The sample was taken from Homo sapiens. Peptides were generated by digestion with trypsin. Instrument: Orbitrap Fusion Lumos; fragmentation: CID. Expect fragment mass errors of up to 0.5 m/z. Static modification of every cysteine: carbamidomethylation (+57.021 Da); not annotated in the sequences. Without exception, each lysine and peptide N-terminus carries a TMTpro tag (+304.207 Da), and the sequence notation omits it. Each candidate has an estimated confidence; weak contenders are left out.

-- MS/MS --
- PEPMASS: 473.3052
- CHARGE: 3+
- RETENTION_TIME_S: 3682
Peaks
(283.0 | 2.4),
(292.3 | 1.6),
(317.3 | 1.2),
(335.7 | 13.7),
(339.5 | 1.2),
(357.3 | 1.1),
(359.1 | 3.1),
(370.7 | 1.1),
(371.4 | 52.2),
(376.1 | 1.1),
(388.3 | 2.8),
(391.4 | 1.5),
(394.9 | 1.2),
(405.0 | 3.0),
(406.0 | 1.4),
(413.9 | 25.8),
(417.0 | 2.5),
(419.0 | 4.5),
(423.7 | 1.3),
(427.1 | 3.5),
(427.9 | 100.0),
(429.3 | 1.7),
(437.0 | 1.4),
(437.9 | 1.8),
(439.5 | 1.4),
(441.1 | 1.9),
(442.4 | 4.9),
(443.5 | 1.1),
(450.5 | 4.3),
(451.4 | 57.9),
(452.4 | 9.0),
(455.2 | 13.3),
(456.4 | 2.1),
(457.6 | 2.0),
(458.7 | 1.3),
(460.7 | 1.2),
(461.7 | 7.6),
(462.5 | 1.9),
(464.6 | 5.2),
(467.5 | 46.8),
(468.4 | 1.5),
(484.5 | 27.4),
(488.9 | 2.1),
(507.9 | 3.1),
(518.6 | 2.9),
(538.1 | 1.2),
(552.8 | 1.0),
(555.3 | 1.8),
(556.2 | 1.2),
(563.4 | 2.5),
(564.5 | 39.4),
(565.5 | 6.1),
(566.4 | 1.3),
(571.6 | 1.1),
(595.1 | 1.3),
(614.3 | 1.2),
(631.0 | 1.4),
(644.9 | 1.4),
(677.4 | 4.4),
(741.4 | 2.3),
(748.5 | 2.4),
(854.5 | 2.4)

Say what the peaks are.
335.7 [b(3)(2+)]; 371.4 [b(4)(2+)]; 427.9 [b(5)(2+)]; 442.4 [b(1)]; 443.5 [b(1) 13C]; 451.4 [y(1)]; 452.4 [y(1) 13C]; 467.5 [parent-H2O(3+)]; 484.5 [b(6)(2+)]; 488.9 [y(6)(2+)]; 564.5 [y(2)]; 565.5 [y(2) 13C]; 677.4 [y(3)]; 741.4 [b(4)]; 748.5 [y(4)]; 854.5 [b(5)]

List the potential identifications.
HLDALLK
Certainty: 0.99
Alternative assignments: none

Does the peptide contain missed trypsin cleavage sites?
None were missed.

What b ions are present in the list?
b1, b3, b4, b5 and b6.

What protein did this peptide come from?
Cohesin subunit SA-1 (STAG1, Q8WVM7), residues 612 to 618.

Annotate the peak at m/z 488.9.
That's y(6)(2+) at m/z 488.9, in other words the last 6 residues (LDALLK), charge 2+.